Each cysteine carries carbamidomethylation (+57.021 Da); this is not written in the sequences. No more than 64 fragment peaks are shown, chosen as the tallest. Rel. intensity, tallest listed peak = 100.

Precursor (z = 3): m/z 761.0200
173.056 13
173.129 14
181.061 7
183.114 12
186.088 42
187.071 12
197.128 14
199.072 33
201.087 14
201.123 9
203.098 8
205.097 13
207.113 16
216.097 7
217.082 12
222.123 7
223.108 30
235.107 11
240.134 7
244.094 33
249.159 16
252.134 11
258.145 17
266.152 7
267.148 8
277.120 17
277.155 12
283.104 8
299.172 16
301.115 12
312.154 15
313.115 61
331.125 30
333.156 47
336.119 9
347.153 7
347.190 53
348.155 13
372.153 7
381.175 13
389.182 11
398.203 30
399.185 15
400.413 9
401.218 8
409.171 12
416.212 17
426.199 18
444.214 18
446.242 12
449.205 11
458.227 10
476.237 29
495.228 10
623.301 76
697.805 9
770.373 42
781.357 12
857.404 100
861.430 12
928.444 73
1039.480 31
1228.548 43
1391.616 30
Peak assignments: internal GD (173.056), internal SI-CO (173.129), internal SI-H2O (183.114), internal GQ (186.088), internal GE (187.071), internal ES-H2O (199.072), internal EA (201.087), internal SI (201.123), internal FG (205.097), internal SF-CO (207.113), a3 (216.097), internal ES (217.082), internal SF (235.107), b3 (244.094), internal LY-CO (249.159), y2-H2O (258.145), internal FE (277.120), internal LY (277.155), internal GQL (299.172), internal GDQ (301.115), y5++ (312.154), b4-H2O (313.115), b4 (331.125), internal FGQ (333.156), internal YGD (336.119), y3 (347.190), internal FEA (348.155), internal GDQA (372.153), a5 (416.212), b5-H2O (426.199), b5 (444.214), internal IFGQ (446.242), internal LYGD (449.205), y4-H2O (458.227), y4 (476.237), internal FFEA (495.228), y5 (623.301), y6 (770.373), y7 (857.404), y8 (928.444), y9-NH3 (1039.480), y11 (1228.548), y12 (1391.616)
Ranking:
1) GGESIFGQLYGDQASFFEAEK via the M+1 peak (uncertain, 50%)
2) GGESIFGQ[+0.9840]LYGDQASFFEAEK (outside chance, 35%)
Protein's organism: Homo sapiens

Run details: Taxon: Homo sapiens. Recorded for this sample: material: cultured cells; fraction: HILIC fraction 9. Digestion of the proteins employed trypsin. The method of fragmentation was HCD.